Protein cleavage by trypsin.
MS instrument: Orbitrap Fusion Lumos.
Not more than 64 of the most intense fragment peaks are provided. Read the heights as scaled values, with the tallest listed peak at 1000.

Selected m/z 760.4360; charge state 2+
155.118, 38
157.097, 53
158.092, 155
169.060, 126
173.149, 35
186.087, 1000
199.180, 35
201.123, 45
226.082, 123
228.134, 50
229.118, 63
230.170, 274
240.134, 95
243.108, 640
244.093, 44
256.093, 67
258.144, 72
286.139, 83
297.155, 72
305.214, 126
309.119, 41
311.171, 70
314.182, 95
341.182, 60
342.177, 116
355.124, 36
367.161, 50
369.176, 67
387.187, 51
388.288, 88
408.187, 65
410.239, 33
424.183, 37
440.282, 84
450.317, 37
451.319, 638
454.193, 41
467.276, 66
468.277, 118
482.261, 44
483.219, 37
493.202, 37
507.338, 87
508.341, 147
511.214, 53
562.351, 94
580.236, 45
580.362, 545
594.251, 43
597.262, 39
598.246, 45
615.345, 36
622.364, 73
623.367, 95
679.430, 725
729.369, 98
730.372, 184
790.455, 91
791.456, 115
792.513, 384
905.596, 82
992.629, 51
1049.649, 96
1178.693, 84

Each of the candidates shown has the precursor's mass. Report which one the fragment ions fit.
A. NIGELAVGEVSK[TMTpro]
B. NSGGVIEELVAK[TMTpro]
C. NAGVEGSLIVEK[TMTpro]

Option C, NAGVEGSLIVEK[TMTpro].

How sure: high
Explained peaks: 186.087 = b2, 679.430 = y3, 243.108 = b3, 451.319 = y1, 580.362 = y2, 792.513 = y4, 158.092 = a2, 305.214 = tag ion, 169.060 = b2-NH3, 226.082 = b3-NH3, 342.177 = b4, 1049.649 = y7, 240.134 = int GSL-H2O, 314.182 = a4, 562.351 = y2-H2O, 1178.693 = y8, 286.139 = int GVE, 905.596 = y5, 258.144 = int GSL, 229.118 = int VE, 157.097 = int GV, 511.214 = b6-NH3, 992.629 = y6, 387.187 = int EGSL, 228.134 = int AGV, 201.123 = int SL, 598.246 = b7-NH3, 454.193 = b5-NH3, 597.262 = b7-H2O